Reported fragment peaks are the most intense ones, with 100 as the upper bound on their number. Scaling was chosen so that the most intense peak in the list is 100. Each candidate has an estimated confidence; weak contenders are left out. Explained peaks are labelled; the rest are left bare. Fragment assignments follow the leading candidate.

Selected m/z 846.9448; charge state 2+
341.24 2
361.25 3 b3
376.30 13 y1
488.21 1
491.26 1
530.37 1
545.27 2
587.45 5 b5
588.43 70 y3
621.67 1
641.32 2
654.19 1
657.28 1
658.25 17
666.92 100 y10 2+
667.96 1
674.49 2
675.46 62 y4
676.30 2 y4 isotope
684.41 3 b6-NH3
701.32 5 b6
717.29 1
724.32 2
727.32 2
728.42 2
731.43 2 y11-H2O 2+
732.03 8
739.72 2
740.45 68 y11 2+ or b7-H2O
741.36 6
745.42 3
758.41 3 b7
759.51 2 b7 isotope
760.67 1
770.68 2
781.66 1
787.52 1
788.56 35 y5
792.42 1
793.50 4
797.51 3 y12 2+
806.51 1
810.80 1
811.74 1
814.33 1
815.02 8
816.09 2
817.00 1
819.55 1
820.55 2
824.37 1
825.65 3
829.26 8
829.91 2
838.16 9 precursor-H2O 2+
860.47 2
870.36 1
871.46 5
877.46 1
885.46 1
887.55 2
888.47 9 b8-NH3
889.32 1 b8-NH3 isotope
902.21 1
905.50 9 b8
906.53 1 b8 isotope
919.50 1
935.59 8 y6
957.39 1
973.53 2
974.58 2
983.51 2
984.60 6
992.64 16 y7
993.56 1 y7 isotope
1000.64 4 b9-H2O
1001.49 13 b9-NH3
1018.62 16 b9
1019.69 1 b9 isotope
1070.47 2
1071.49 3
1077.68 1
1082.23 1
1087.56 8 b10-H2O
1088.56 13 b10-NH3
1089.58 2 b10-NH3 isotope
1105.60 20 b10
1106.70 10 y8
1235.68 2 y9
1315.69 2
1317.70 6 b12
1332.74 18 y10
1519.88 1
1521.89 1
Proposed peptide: VNFPENGFLSPDK[+229.1629]
Estimated confidence: 0.99
PTMs: a TMT 6/10/11-plex tag on K13
Theoretical neutral mass: 1691.8722 Da
Precursor mass error: +1.7 ppm
Share of listed intensity explained: 79%
Backbone bonds with an ion: 10 of 12
Source protein: DnaJ homolog subfamily A member 1 (DNAJA1, P31689)
Protein positions: 326-338
Organism: Homo sapiens

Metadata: Organism of origin: Homo sapiens. Experimental condition: run type: fraction series; strain: Jurkat; material: cells; health: T-cell acute lymphoblastic leukemia cell line; time: 4 hours; tmt channels: vehicle (DMSO) x3, ALV1 1 µM, ALV2 1 µM; fraction: 19. Cleavage enzyme: trypsin. Data were collected with CID fragmentation on Orbitrap Fusion Lumos. Expect fragment mass errors of up to 0.5 m/z.